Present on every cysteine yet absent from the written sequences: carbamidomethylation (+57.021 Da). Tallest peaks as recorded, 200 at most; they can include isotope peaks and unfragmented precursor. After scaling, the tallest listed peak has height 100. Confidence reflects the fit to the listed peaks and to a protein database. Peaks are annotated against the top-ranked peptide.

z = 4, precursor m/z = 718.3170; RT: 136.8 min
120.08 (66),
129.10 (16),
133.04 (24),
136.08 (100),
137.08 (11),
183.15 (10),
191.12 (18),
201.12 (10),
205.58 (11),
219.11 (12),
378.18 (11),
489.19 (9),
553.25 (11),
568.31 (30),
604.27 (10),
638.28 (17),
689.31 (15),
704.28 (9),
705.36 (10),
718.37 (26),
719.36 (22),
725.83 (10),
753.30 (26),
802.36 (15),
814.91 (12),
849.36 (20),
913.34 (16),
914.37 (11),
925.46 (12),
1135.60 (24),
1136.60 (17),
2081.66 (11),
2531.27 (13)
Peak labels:
ion	m/z
y5	638.28
y6	753.30
y7	913.34
b2	219.11
b5	553.25
y1-18	129.10
y6-64	689.31
a2	191.12
imm. F	120.08
imm. C(cam)	133.04
imm. Y	136.08
imm. Y M+1	137.08
Peptide candidates:
1) FAGNYDLVYLHCEVYLCDTM[Oxidation]NEK (confidence 60%)

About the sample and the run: The analysed material came from Homo sapiens. Experimental condition: material: urine; method: Orbitrap Exploris 480, FAIMS 3 compensation voltages, 180 min gradient. Proteins were subjected to digestion with trypsin. The spectra were recorded with HCD fragmentation.